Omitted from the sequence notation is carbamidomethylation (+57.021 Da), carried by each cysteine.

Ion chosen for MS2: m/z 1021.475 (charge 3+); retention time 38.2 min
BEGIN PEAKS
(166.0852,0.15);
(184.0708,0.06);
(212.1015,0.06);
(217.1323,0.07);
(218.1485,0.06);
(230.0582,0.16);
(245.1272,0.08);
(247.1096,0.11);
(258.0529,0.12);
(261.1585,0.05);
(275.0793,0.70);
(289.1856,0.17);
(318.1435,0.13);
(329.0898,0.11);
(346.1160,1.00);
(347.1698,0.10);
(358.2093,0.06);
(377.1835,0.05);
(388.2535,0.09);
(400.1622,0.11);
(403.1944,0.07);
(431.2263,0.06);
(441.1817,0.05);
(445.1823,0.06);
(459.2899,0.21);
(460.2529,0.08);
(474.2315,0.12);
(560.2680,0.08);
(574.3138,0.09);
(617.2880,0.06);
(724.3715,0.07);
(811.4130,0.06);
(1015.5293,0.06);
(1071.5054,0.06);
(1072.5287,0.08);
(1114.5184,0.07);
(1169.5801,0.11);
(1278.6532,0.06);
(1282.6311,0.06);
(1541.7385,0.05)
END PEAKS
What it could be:
- (+26)-YVNAIHSSSFPDGTYGGNPGGFVIEGEHK | tentative
Neutral mass: 3061.403 Da
Peak identities:
1015.5293 y9+
1072.5287 y10+
1169.5801 y11+
403.1944 b3+
474.2315 b4+
724.3715 b6+
811.4130 b7+
1114.5184 b10-H2O+
261.1585 a2+

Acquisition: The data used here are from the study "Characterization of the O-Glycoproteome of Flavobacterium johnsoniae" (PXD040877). The sample derives from Flavobacterium johnsoniae UW101. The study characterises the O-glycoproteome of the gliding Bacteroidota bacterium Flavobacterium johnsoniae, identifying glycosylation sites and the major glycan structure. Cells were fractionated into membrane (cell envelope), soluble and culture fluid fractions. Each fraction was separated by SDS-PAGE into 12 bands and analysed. The protease here was trypsin. These spectra were measured on Orbitrap Fusion Lumos.